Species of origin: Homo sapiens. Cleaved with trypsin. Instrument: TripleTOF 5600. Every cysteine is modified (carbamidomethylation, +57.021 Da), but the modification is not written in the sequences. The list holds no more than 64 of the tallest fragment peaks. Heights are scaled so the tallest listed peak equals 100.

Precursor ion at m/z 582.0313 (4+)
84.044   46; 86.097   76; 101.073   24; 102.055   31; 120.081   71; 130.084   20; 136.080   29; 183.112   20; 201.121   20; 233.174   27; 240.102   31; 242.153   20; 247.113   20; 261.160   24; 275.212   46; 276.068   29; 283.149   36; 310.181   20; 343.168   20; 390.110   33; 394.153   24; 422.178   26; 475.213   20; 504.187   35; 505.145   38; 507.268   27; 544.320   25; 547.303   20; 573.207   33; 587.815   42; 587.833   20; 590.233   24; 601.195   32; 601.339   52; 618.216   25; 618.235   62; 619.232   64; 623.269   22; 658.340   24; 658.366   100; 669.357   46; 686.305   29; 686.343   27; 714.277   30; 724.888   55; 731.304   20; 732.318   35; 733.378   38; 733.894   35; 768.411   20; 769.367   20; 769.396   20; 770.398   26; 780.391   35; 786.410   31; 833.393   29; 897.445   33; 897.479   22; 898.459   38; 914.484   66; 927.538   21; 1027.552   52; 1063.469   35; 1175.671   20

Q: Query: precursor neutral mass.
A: 2324.096 Da, which is the difference m/z − 1.00728 multiplied by 4.

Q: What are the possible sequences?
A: {"IDCDNLEQYFIQQGGGPDKK": 0.99}

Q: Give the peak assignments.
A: 275.212 [y2], 601.339 [y6], 658.340 [y7], 786.410 [y8], 914.484 [y9], 1027.552 [y10], 587.815 [y11²⁺], 669.357 [y12²⁺], 733.378 [y13²⁺], 618.216 [b5], 731.304 [b6], 130.084 [y1-NH3], 768.411 [y8-H2O], 769.396 [y8-NH3], 897.445 [y9-NH3], 601.195 [b5-NH3], 714.277 [b6-NH3], 201.121 [a2], 390.110 [int(CDN)], 84.044 [imm E-H2O], 86.097 [imm L/I], 102.055 [imm E], 120.081 [imm F]

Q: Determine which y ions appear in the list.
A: y2, y6, y7, y8, y9, y10, y11, y12 and y13.

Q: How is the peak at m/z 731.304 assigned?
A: Ion: b6. m/z: 731.304. Corresponds to the first 6 residues (IDCDNL), charge 1+.

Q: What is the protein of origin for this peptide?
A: ATP-dependent RNA helicase DDX1 (DDX1, Q92499), residues 517 to 536.

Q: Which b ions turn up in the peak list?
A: b5 and b6.